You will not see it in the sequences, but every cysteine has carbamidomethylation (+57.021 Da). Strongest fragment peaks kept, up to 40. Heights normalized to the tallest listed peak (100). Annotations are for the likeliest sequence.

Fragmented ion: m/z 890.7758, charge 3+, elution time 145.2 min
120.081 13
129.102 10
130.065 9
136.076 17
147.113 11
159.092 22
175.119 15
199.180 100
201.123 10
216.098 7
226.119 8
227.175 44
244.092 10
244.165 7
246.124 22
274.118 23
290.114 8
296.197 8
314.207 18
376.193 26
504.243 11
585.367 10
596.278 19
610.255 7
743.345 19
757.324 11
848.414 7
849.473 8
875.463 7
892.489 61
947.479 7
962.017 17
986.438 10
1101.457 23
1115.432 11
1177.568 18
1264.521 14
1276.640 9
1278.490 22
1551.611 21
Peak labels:
y1: 147.113
y5: 585.367
y14++: 849.473
y16++: 962.017
b3: 216.098
y1-H2O: 129.102
imm. F: 120.081
imm. Y: 136.076
Interpretation: GGTNAEM(ox)APQIDYTVM(ox)VFKPIVEK
Conf.: 60%
Measured neutral mass: 2669.306 Da

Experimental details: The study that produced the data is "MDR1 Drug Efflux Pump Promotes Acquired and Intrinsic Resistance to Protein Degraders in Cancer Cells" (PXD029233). The sample was prepared from Homo sapiens. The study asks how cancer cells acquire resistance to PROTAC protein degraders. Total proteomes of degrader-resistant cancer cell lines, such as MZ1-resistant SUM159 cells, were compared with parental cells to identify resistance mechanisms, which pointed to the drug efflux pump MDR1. Recorded for this sample: strain: SUM159; material: cancer cells; resistance: MZ1-resistant; extract: total proteome. enzyme=trypsin. The fragmentation method was HCD.